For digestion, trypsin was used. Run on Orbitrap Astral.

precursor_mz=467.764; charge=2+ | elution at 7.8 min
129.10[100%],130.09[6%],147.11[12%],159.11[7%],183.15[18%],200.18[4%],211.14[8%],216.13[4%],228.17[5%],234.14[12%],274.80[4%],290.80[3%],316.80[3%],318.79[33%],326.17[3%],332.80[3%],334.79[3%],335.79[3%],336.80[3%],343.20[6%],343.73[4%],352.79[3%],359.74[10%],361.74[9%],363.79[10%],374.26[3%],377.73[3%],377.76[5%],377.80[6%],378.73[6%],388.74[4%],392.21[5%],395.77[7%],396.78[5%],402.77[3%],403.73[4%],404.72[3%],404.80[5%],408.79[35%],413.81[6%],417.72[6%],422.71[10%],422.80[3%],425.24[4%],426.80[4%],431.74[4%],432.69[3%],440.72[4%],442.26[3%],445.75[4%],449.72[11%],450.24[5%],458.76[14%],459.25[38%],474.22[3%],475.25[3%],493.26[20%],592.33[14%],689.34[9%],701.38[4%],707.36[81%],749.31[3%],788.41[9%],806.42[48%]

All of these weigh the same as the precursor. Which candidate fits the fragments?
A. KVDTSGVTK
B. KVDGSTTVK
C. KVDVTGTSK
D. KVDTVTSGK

C, i.e. KVDVTGTSK.

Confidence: 99%
Fragment assignments:
m/z 147.11: y1
m/z 234.14: y2
m/z 392.21: y4
m/z 493.26: y5
m/z 592.33: y6
m/z 707.36: y7
m/z 806.42: y8
m/z 228.17: b2
m/z 343.20: b3
m/z 442.26: b4
m/z 701.38: b7
m/z 788.41: b8
m/z 129.10: y1-H2O
m/z 130.09: y1-NH3
m/z 216.13: y2-H2O
m/z 475.25: y5-H2O
m/z 689.34: y7-H2O
m/z 211.14: b2-NH3
m/z 326.17: b3-NH3
m/z 425.24: b4-NH3
m/z 200.18: a2
m/z 458.76: prec-H2O 2+
m/z 459.25: prec-NH3 2+